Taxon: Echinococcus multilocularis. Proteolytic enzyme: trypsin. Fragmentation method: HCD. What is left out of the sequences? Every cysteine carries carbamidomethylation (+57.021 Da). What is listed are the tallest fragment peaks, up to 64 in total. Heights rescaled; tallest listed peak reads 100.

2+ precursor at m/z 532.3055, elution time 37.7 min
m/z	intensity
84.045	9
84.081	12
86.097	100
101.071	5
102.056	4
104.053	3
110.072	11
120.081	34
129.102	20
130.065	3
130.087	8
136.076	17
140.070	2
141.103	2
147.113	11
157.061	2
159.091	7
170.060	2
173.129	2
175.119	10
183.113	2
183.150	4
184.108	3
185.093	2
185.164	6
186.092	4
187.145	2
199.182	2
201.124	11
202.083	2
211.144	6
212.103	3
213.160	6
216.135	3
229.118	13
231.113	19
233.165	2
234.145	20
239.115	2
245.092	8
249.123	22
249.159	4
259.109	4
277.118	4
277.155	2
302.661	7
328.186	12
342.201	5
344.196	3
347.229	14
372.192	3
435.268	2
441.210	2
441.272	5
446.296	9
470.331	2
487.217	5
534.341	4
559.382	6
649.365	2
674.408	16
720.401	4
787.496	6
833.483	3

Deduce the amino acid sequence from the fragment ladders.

Neutral precursor mass: 1062.596 Da, from m/z 532.3055 at charge 2+.

With water plus a proton (19.018) as the starting point, the y ladder from the C-terminus reads:
y1 147.113: +128.095 = K
y2 234.145: +87.032 = S
y3 347.229: +113.084 = L/I
y4 446.296: +99.067 = V
y5 559.382: +113.086 = L/I
y6 674.408: +115.026 = D
y7 787.496: +113.088 = L/I
Taking the last y ion from MH+ leaves 276.11 = possibly E + F

These steps get as far as [276.11]LDLVLSK, leaving the gaps open. Each L may be isoleucine.

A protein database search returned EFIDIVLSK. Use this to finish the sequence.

EF weighs 276.111, for the gap of 276.11.
Peptide mass: 1062.596 Da (calculated).

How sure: 99%
Peaks accounted for: 84.045 is immonium E-H2O, 84.081 is immonium K-NH3, 86.097 is immonium L/I, 102.056 is a1+, 120.081 is immonium F, 129.102 is y1-H2O+, 130.087 is y1-NH3+, 147.113 is y1+, 173.129 is int. LS-CO, 183.113 is int. LS-H2O, 185.164 is int. IV-CO, 201.124 is int. LS, 213.160 is int. IV, 216.135 is y2-H2O+, 229.118 is int. ID, 234.145 is y2+, 249.123 is a2+, 259.109 is b2-H2O+, 277.118 is b2+, 328.186 is int. DIV, 342.201 is int. IDI, 347.229 is y3+, 372.192 is b3-H2O+, 441.272 is int. IDIV, 446.296 is y4+, 487.217 is b4-H2O+, 559.382 is y5+, 674.408 is y6+, 787.496 is y7+